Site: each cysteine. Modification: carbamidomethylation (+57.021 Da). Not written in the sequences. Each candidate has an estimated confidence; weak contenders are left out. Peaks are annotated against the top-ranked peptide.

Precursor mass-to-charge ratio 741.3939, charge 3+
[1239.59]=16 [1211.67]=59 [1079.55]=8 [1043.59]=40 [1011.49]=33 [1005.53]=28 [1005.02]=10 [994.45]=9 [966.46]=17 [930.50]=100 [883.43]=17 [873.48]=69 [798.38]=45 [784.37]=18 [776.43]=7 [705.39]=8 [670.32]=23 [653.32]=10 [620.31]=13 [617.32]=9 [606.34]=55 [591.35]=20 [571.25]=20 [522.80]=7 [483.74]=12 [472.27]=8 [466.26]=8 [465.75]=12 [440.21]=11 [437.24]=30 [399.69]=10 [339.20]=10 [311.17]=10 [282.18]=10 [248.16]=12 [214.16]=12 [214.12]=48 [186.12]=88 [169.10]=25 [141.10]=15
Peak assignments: 930.50 -> y9 | 186.12 -> a2 | 873.48 -> y8 | 1211.67 -> y12 | 606.34 -> y12++ | 214.12 -> b2 | 1043.59 -> y10 | 1011.49 -> b9 | 437.24 -> y8++ | 169.10 -> int. PA | 571.25 -> int. PVNEM | 591.35 -> y5 | 784.37 -> b7 | 883.43 -> b8 | 141.10 -> int. PA-CO | 465.75 -> y9++ | 248.16 -> y2 | 440.21 -> int. PVNE | 653.32 -> b6 | 1005.02 -> y19++ | 282.18 -> int. PAL | 339.20 -> int. PALG | 311.17 -> b3 | 994.45 -> b9-NH3 | 705.39 -> y6 | 776.43 -> y7
Possible identities: {"NVPVNEMVQPALGPANPFVTK": "99%"}
Mass error: +1.5 ppm
Share of listed intensity explained: 78%
Protein: Pre-mRNA-processing factor 17 (prp17, O43071)
Position in protein: 56-76

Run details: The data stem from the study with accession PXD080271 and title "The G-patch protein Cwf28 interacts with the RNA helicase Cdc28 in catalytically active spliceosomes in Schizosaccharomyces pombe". The material is from Schizosaccharomyces pombe. Sample conditions: strain: h- cwf28-TAP::KanMX4; genotype: Cwf28 C-terminally TAP-tagged; material: tandem affinity purification eluate from cells; treatment: bait: Cwf28-TAP; medium: YE + 5S, 32 °C; extract: tandem affinity purification, tryptic digest. Proteolytic enzyme: trypsin. Run on LTQ Orbitrap Elite, fragmented with HCD.